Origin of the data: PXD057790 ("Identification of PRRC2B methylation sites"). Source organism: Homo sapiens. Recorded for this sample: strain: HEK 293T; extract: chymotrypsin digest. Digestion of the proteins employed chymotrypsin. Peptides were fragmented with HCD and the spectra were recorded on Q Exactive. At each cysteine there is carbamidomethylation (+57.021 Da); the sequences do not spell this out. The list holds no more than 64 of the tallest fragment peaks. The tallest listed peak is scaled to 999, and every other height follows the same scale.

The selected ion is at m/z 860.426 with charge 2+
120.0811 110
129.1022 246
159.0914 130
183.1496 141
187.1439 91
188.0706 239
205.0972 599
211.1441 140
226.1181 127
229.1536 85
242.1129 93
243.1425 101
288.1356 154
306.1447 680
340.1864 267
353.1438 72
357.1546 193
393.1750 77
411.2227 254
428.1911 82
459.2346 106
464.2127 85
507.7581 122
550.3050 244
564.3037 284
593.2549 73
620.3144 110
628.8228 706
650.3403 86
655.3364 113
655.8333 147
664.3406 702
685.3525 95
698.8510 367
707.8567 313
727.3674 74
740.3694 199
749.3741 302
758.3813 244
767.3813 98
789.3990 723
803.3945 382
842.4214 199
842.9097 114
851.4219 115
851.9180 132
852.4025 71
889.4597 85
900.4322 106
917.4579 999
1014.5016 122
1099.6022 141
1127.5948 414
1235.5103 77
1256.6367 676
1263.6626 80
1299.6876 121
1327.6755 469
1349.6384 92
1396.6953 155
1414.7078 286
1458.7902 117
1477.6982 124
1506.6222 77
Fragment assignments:
205.10 → y1
306.14 → y2
393.18 → y3
464.21 → y4
593.25 → y5
803.39 → y7
1349.64 → y11
1477.70 → y12
243.14 → b2
789.40 → b6
917.46 → b7
459.23 → b7++
1014.50 → b8
507.76 → b8++
1127.59 → b9
564.30 → b9++
1256.64 → b10
628.82 → b10++
1327.68 → b11
664.34 → b11++
1414.71 → b12
707.86 → b12++
758.38 → b13++
288.14 → y2-H2O
226.12 → b2-NH3
900.43 → b7-NH3
620.31 → b10-NH3++
655.34 → b11-H2O++
655.83 → b11-NH3++
1396.70 → b12-H2O
698.85 → b12-H2O++
749.37 → b13-H2O++
889.46 → a7
1099.60 → a9
1299.69 → a11
851.42 → prec-H2O++
851.92 → prec-NH3++
183.15 → int. PL-CO
211.14 → int. PL
340.19 → int. PLE
411.22 → int. PLEA
120.08 → immonium F
159.09 → immonium W
Peptide call: NKQRFDQPLEASTW
Est. probability: 99%
PTMs: none
Theoretical neutral mass: 1718.8376 Da
Bonds covered: 10 of 13
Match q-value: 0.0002
From protein: Small ribosomal subunit protein mS29 (DAP3, P51398)